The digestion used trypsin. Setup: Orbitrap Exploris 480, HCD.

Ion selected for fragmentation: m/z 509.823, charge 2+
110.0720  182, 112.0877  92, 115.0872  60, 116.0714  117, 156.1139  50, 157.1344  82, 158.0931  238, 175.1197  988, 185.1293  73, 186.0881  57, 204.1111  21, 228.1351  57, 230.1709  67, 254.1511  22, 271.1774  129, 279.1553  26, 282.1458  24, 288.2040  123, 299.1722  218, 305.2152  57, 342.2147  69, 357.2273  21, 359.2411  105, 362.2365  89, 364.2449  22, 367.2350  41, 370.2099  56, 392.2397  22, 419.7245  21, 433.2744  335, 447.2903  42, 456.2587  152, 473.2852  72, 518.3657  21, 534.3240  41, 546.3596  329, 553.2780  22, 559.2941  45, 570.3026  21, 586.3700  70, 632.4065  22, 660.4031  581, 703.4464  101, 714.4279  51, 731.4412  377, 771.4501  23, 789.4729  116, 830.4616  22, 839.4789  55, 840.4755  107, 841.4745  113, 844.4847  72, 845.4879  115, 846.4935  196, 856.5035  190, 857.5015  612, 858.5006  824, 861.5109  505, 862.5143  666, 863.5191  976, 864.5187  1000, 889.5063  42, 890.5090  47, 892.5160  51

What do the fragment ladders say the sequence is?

Taking the precursor at m/z 509.823 with its charge of 2+, we get a neutral mass of 1017.631 Da.

y series, reading in from the C-terminus, initial value water plus a proton (19.018):
y1 175.1197: +156.1019 = R
y2 288.2040: +113.0843 = L/I
y3 359.2411: +71.0371 = A
y4 473.2852: +114.0441 = N
y5 586.3700: +113.0848 = L/I
End of the y ladder to MH+: 432.27 = a gap that may be Q, or A + G, after taking off the terminal +304.21 (this step gives no order)

We read the b series from the N-terminus, starting from a proton (1.007):
b1 362.2365: +361.2292 = G with the terminal +304.21
b2 433.2744: +71.0379 = A
b3 546.3596: +113.0852 = L/I
b4 660.4031: +114.0435 = N
b5 731.4412: +71.0381 = A
Delta (MH+ - H2O - last b): 269.19 = a gap that may be L/I + R (this step gives no order)

The matched sequence, [TMTpro]-GALNAIR, has a theoretical mass of 1017.626 Da. These steps cannot tell L from I.

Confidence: 99%
Interpreted peaks:
112.0877	immonium R-17
158.0931	y1-17
175.1197	y1
271.1774	y2-17
288.2040	y2
299.1722	internal-ALN
305.2152	cleaved tag
342.2147	y3-17
359.2411	y3
362.2365	b1
370.2099	internal-ALNA
433.2744	b2
456.2587	y4-17
473.2852	y4
518.3657	a3
546.3596	b3
586.3700	y5
632.4065	a4
660.4031	b4
703.4464	a5
731.4412	b5